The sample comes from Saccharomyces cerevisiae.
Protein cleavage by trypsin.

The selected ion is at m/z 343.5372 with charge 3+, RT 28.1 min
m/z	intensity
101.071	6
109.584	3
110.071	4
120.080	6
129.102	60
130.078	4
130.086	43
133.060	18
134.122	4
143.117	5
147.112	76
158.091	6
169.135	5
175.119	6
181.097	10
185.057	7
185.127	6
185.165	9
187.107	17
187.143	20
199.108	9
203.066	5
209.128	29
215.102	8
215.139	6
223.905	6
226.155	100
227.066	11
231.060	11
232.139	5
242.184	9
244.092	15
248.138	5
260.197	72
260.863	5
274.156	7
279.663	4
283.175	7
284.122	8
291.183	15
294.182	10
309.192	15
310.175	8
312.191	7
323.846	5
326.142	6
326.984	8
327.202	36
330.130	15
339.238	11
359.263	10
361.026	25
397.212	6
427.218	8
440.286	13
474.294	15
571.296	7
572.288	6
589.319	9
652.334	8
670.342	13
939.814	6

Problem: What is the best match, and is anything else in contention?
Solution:
#1 KPTLDDVLK, 0.99

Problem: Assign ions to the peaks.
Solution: 147.11 y_1 +K; 260.20 y_2 +L; 359.26 y_3 +V; 474.29 y_4 +D; 589.32 y_5 +D; 226.16 b_2 +KP; 327.20 b_3 +T; 440.29 b_4 +L; 670.34 b_6 +DD; 129.10 y_1-H2O; 130.09 y_1-NH3; 242.18 y_2-H2O; 572.29 y_5-NH3; 209.13 b_2-NH3; 309.19 b_3-H2O; 310.18 b_3-NH3; 652.33 b_6-H2O; 181.10 int. PT-H2O; 187.11 int. DV-CO; 187.14 int. TL-CO; 199.11 int. PT; 203.07 int. DD-CO; 215.10 int. DV; 215.14 int. TL; 231.06 int. DD; 294.18 int. PTL-H2O; 312.19 int. PTL; 330.13 int. DDV; 427.22 int. PTLD

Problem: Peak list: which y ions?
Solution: y1, y2, y3, y4 and y5.